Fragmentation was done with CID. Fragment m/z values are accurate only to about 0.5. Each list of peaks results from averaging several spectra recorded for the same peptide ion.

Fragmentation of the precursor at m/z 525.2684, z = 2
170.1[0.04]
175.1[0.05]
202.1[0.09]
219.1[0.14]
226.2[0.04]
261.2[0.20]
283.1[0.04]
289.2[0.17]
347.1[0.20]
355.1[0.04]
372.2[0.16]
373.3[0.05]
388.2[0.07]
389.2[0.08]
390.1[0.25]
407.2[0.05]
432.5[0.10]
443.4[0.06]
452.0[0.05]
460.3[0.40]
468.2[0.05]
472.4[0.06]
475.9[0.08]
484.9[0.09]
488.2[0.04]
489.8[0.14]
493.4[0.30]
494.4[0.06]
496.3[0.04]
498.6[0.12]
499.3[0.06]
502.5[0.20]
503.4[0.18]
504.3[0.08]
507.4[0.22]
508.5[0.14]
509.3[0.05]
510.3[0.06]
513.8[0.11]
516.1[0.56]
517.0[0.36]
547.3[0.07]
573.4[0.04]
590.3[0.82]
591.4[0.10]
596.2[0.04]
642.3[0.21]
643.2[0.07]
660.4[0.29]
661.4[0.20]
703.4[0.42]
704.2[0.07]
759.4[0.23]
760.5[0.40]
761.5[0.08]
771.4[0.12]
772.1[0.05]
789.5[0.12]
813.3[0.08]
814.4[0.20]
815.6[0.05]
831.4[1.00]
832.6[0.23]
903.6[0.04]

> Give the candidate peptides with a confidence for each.
AM(+15.99)QLSIENK (confidence 0.99)

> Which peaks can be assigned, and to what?
y(7) 831.4, y(5) 590.3, precursor-H2O++ 516.1, y(6) 703.4, b(4) 460.3, b(6) 660.4, y(3) 390.1, y(7) isotope 832.6, b(6)-H2O 642.3, y(7)-NH3 814.4, y(2) 261.2, b(3) 347.1, y(3)-H2O 372.2, b(2) 219.1, y(8)++ 489.8, b(7)-H2O 771.4, b(7) 789.5, y(5) isotope 591.4, b(2)-NH3 202.1, b(5) 547.3, b(6)-H2O isotope 643.2, y(7)-NH3 isotope 815.6, y(3)-H2O isotope 373.3

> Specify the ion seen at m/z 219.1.
The annotation at m/z 219.1 is b(2), which stands for the first 2 residues (AM), charge 1+.

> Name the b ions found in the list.
b2, b3, b4, b5, b6 and b7.